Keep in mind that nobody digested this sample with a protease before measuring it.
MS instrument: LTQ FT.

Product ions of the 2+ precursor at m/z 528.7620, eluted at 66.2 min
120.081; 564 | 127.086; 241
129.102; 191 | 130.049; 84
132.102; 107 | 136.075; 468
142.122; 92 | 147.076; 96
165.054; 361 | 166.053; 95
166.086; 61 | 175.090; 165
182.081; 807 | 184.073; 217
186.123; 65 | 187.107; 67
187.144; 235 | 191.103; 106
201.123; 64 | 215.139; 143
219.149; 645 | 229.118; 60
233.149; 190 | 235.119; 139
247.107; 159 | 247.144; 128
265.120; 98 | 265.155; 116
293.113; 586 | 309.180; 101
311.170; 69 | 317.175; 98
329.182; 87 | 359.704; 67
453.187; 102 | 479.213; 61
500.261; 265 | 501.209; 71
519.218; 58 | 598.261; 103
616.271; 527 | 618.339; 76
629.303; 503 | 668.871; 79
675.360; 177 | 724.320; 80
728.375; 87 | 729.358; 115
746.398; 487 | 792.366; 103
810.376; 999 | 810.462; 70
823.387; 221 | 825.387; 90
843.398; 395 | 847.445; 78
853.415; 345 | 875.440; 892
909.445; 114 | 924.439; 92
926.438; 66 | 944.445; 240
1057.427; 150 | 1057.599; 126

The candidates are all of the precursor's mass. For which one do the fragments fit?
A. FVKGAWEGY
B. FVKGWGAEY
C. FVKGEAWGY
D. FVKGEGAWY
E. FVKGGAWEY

Best fit: B

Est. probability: 99%
Explained peaks:
- 120.081: immonium F
- 136.075: immonium Y
- 182.081: y_1
- 186.123: internal-KG
- 219.149: a_2
- 247.144: b_2
- 293.113: y_2-H2O
- 329.182: b_6-H2O++
- 618.339: b_5
- 675.360: b_6
- 746.398: b_7
- 792.366: y_7-H2O
- 810.376: y_7
- 847.445: a_8
- 875.440: b_8
- 909.445: y_8